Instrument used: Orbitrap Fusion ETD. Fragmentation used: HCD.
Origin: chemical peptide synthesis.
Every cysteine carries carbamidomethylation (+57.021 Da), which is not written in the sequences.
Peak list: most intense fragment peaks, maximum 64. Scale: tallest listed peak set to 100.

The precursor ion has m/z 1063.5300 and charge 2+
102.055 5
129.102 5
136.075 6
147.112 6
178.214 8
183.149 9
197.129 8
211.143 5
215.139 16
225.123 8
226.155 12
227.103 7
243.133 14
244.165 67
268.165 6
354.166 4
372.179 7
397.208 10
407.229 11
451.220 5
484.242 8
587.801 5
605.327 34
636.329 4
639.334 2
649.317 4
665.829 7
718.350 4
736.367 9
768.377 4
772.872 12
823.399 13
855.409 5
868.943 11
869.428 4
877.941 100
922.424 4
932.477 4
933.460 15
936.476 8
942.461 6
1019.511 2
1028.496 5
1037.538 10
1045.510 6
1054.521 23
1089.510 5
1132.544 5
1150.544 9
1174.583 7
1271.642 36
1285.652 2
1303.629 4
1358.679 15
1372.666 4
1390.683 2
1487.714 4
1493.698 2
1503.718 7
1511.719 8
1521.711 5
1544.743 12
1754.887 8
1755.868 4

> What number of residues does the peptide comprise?
A total of 19 residues.

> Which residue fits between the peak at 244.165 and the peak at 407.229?
The distance between the peaks is 163.064, which fits the residue mass of tyrosine (Y), 163.063.

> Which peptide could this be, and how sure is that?
ELEPLGESPHTLSMPTYPK, 99%

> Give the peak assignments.
  102.055 a1
  129.102 y1-H2O
  136.075 immonium Y
  147.112 y1
  183.149 int PL-CO
  211.143 int PL
  215.139 a2
  225.123 b2-H2O
  226.155 y2-H2O
  227.103 int EP
  243.133 b2
  244.165 y2
  268.165 int PLG
  354.166 b3-H2O
  372.179 b3
  397.208 int EPLG
  407.229 y3
  451.220 b4-H2O
  484.242 int PLGES
  587.801 y10^2
  605.327 y5
  636.329 y11^2
  639.334 b6
  718.350 y6-H2O
  736.367 y6
  768.377 b7
  772.872 y14^2
  823.399 y7
  855.409 b8
  868.943 y16-H2O^2
  869.428 y16-NH3^2
  877.941 y16^2
  933.460 y17-H2O^2
  936.476 y8
  942.461 y17^2
  1019.511 y9-H2O
  1037.538 y9
  1054.521 precursor-H2O^2
  1089.510 b10
  1174.583 y10
  1271.642 y11
  1285.652 b12-H2O
  1358.679 y12
  1372.666 b13-H2O
  1390.683 b13
  1487.714 y13
  1503.718 b14-H2O
  1521.711 b14
  1544.743 y14
  1754.887 y16
  1755.868 y16 iso1